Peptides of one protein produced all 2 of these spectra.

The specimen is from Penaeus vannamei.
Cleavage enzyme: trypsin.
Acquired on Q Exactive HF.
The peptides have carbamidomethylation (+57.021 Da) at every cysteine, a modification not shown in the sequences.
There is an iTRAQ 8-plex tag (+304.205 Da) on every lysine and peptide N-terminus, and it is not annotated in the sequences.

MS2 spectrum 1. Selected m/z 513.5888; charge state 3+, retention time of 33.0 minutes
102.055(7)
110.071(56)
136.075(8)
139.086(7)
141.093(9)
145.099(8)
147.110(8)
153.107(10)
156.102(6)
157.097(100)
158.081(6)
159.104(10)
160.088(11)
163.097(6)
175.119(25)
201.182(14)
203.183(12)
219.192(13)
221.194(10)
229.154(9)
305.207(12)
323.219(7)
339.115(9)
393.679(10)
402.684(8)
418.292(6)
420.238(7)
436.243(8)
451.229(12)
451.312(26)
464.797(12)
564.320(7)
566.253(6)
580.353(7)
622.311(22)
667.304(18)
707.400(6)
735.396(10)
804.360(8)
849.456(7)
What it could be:
#1 MEGIHTDFER: 99%
Interpreted peaks: 175.119: y(1)+ +R | 451.229: y(3)+ +FE | 566.253: y(4)+ +D | 667.304: y(5)+ +T | 804.360: y(6)+ +H | 402.684: y(6)++ | 622.311: b(3)+ +MEG | 735.396: b(4)+ +I | 393.679: y(6)-H2O++ | 707.400: a(4)+ | 102.055: immonium E | 110.071: immonium H

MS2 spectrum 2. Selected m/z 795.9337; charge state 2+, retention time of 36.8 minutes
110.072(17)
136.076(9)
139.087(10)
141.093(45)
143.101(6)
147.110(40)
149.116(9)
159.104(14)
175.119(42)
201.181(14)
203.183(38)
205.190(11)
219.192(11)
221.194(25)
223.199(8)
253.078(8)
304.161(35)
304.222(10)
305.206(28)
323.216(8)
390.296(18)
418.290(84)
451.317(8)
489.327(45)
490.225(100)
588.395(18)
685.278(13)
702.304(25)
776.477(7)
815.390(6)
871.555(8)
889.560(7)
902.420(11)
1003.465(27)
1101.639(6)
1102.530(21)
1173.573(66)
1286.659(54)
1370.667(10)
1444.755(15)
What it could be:
#1 IAVTSLPDGEER: 99%
Interpreted peaks: 175.119: y(1)+ +R | 304.161: y(2)+ +E | 490.225: y(4)+ +GE | 702.304: y(6)+ +PD | 815.390: y(7)+ +L | 902.420: y(8)+ +S | 1003.465: y(9)+ +T | 1102.530: y(10)+ +V | 1173.573: y(11)+ +A | 418.290: b(1)+ +I | 489.327: b(2)+ +A | 588.395: b(3)+ +V | 776.477: b(5)+ +TS | 889.560: b(6)+ +L | 1101.639: b(8)+ +PD | 685.278: y(6)-NH3+ | 871.555: b(6)-H2O+ | 390.296: a(1)+

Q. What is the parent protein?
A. DUF885 domain-containing protein (C7M84_006195, A0A423TFI1).

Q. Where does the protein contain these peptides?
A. MEGIHTDFER (163-172), IAVTSLPDGEER (293-304).

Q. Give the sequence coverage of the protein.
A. Coverage by residue: 22 of 641 (3%).